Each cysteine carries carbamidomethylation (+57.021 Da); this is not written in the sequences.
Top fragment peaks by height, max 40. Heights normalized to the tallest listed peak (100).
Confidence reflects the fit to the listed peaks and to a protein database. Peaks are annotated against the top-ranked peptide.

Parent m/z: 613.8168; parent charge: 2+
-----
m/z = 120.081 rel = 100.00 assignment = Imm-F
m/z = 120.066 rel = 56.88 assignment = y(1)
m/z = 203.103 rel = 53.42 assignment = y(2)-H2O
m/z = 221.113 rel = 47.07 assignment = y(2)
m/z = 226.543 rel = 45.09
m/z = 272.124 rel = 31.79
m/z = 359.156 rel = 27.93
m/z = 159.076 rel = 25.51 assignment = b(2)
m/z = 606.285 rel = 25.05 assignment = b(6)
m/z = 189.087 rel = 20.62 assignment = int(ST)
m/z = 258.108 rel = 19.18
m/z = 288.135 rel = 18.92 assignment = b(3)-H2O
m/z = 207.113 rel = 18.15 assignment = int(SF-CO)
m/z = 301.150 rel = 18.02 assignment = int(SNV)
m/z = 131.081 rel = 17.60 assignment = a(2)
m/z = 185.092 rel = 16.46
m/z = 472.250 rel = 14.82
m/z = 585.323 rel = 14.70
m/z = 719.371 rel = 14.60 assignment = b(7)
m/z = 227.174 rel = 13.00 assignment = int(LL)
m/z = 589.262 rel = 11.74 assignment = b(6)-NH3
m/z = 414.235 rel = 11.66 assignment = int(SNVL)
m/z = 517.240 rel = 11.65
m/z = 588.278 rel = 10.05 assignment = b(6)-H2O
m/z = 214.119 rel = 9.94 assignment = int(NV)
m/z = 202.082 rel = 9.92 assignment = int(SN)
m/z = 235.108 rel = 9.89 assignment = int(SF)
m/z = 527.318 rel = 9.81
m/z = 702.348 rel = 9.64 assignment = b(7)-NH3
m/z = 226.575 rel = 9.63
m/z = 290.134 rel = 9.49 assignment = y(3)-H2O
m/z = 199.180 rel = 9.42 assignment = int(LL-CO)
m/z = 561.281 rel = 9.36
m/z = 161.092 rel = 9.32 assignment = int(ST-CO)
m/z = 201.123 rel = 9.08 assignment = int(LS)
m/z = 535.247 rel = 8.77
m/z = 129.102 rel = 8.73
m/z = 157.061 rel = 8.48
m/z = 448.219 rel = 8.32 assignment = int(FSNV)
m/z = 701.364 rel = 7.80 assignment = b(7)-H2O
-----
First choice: ASFSNVLLSSTT (0.90)
Modified residues: none
Calculated monoisotopic mass: 1225.6190 Da
Error: +0.0 ppm
Matched intensity: 70%
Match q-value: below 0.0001
Source protein: Uncharacterized protein (Ferpe_1343, H9UD27)
Taxon: Fervidobacterium pennivorans
Order not shown by the fragments: A1-S2, F3-V6, L8-S10

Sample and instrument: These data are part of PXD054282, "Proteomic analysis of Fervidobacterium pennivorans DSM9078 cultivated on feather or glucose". Species of origin: Fervidobacterium pennivorans DSM 9078. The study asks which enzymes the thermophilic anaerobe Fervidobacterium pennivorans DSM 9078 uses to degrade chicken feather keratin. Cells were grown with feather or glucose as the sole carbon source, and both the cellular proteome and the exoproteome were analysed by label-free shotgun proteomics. The enzyme used for digestion was trypsin. Mass spectrometer: Orbitrap Exploris 480.